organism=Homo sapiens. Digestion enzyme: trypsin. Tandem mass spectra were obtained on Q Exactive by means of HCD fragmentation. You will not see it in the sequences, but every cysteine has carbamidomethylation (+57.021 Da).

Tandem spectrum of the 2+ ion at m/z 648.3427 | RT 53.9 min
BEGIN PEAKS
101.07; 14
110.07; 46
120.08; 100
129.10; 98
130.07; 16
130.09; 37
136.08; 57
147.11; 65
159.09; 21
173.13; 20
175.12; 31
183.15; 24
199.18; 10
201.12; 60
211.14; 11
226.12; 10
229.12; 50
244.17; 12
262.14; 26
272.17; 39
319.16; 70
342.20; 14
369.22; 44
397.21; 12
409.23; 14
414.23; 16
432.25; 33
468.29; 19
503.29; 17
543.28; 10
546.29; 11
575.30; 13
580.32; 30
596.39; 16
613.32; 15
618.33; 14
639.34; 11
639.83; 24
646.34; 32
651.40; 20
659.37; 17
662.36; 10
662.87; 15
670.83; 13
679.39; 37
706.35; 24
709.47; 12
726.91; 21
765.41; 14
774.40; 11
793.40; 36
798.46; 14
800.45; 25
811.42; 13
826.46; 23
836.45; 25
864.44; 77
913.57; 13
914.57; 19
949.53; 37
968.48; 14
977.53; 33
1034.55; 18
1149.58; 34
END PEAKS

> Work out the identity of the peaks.
147.11 is y1, 262.14 is y2, 319.16 is y3, 432.25 is y4, 503.29 is y5, 575.30 is b5, 646.34 is b6, 793.40 is b7, 397.21 is b7^2, 864.44 is b8, 977.53 is b9, 1034.55 is b10, 1149.58 is b11, 129.10 is y1-H2O, 130.09 is y1-NH3, 414.23 is y4-H2O, 765.41 is a7, 836.45 is a8, 949.53 is a9, 639.34 is p-H2O^2, 639.83 is p-NH3^2, 120.08 is immonium F

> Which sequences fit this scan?
#1 RSSIMAFAIGN(deam)K, high, 99%

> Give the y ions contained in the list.
y1, y2, y3, y4 and y5.

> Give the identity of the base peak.
The peak at m/z 120.08 is the ion immonium F, which here means the immonium ion of phenylalanine.